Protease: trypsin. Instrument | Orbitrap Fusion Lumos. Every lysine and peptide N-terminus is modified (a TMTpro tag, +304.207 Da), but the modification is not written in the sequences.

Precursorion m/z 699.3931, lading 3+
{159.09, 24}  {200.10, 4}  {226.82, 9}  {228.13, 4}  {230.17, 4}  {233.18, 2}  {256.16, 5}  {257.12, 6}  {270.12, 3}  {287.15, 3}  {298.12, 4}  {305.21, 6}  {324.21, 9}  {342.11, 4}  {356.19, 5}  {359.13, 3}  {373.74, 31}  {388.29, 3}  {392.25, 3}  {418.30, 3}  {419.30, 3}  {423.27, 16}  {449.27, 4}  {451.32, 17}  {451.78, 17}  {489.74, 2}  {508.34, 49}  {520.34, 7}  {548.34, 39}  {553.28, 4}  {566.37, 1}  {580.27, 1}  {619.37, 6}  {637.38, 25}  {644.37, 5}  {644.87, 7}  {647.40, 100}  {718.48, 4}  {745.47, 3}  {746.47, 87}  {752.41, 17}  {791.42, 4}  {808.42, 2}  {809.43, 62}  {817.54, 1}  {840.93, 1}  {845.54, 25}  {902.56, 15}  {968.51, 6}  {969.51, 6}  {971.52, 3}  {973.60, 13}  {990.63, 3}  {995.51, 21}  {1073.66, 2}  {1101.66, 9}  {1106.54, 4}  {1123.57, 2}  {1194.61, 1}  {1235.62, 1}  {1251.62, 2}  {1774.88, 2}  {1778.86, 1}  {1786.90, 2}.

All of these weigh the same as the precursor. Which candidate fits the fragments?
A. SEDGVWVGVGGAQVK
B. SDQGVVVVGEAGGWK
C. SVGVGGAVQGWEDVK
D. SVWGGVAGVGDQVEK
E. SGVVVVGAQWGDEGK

SGVVVVGAQWGDEGK, candidate E. Ion matches (b and y): 2 for A, 3 for B, 4 for C, 2 for D and 18 for E.

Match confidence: 99%
Identified fragments: 159.09 = W immonium, 200.10 = internal AQ, 228.13 = internal VGA, 256.16 = internal GVV, 257.12 = internal GAQ, 305.21 = intact tag, 356.19 = internal VGAQ, 359.13 = internal WGD, 392.25 = b1, 449.27 = b2, 451.32 = y1, 489.74 = y6-NH3^2+, 508.34 = y2, 520.34 = a3, 548.34 = b3, 553.28 = y7-H2O^2+, 619.37 = y3-H2O, 637.38 = y3, 647.40 = b4, 718.48 = a5, 746.47 = b5, 752.41 = y4, 791.42 = y5-H2O, 809.43 = y5, 817.54 = a6, 845.54 = b6, 902.56 = b7, 973.60 = b8, 995.51 = y6, 1073.66 = a9, 1101.66 = b9, 1106.54 = y7-NH3, 1123.57 = y7, 1194.61 = y8, 1251.62 = y9